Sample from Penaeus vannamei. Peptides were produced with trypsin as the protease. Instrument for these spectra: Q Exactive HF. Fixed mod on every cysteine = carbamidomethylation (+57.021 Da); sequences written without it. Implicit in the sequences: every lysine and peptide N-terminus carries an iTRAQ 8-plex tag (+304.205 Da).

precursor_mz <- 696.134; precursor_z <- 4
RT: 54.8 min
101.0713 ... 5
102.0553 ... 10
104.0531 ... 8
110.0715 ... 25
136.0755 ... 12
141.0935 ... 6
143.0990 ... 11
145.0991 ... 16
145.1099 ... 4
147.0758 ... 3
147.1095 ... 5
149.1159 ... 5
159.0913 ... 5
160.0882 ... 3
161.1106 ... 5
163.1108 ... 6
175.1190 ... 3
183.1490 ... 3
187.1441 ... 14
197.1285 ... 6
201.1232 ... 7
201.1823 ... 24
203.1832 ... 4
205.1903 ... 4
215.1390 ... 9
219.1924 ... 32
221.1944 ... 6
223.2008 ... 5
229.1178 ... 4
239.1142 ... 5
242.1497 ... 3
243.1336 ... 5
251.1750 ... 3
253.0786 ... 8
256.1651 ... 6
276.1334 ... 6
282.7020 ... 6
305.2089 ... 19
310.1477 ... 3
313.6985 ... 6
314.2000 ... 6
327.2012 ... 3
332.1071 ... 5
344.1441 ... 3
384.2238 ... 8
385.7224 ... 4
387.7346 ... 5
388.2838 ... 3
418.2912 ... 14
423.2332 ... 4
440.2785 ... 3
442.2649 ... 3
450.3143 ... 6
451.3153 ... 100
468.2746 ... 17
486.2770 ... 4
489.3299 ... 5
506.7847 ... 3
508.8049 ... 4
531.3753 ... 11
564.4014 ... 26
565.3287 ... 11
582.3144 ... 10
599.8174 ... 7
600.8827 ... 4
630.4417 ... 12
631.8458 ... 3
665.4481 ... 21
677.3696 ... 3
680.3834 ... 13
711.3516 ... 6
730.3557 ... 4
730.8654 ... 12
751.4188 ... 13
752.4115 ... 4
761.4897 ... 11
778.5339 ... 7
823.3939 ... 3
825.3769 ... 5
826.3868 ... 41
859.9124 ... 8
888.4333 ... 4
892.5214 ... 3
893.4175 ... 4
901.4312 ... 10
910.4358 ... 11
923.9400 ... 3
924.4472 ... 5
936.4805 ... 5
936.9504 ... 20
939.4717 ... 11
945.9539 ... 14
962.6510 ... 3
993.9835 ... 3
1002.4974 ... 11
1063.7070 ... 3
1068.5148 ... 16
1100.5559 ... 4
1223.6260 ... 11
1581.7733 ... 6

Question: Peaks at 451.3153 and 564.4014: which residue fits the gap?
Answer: The gap comes to 113.0861. The residue that fits is leucine or isoleucine (L/I), residue mass 113.0841.

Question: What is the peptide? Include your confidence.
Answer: YNEDLELDDAVHTAILTLK (very strong, 99%)

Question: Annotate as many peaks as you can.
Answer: 451.3153 = y_1, 564.4014 = y_2, 282.7020 = y_2++, 665.4481 = y_3, 778.5339 = y_4, 962.6510 = y_6, 1063.7070 = y_7, 600.8827 = y_8++, 468.2746 = b_1, 582.3144 = b_2, 826.3868 = b_4, 939.4717 = b_5, 1068.5148 = b_6, 859.9124 = b_12++, 910.4358 = b_13++, 945.9539 = b_14++, 1002.4974 = b_15++, 901.4312 = b_13-H2O++, 936.9504 = b_14-H2O++, 993.9835 = b_15-NH3++, 1100.5559 = b_17-H2O++, 440.2785 = a_1, 187.1441 = internal LT-CO, 197.1285 = internal LT-H2O, 201.1232 = internal DL-CO, 215.1390 = internal LT, 229.1178 = internal DL, 239.1142 = internal HT, 243.1336 = internal LE, 344.1441 = internal LDD, 423.2332 = internal HTAI, 102.0553 = immonium E, 110.0715 = immonium H, 136.0755 = immonium Y

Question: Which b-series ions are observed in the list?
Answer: b1, b2, b4, b5, b6, b12, b13, b14 and b15.